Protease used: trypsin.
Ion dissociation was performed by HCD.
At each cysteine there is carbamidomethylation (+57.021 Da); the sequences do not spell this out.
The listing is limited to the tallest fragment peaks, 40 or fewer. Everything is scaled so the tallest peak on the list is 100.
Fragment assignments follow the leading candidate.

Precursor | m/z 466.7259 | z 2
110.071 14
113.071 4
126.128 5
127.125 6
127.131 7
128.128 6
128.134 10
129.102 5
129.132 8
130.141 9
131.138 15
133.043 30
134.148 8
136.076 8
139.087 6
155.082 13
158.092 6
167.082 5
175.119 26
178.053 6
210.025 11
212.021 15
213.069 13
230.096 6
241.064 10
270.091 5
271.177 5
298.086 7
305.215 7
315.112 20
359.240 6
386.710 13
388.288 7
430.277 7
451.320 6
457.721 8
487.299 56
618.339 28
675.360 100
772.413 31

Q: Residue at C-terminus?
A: Arginine, symbol R.

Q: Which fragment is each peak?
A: {"y1 +R": 175.119, "y3 +AL": 359.240, "y4 +A": 430.277, "y5 +G": 487.299, "y6 +M": 618.339, "y7 +G": 675.360, "y8 +P": 772.413, "y8++": 386.710, "b3 +CPG": 315.112, "y1-NH3": 158.092, "y2-NH3": 271.177, "a1": 133.043, "a2": 230.096, "precursor-H2O++": 457.721, "int(PG)": 155.082}

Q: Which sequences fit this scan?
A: CPGMGAALR [99%]

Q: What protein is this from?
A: Sodium/potassium-transporting ATPase subunit alpha-1 (Atp1a1, Q8VDN2, Mus musculus), residues 971 to 979.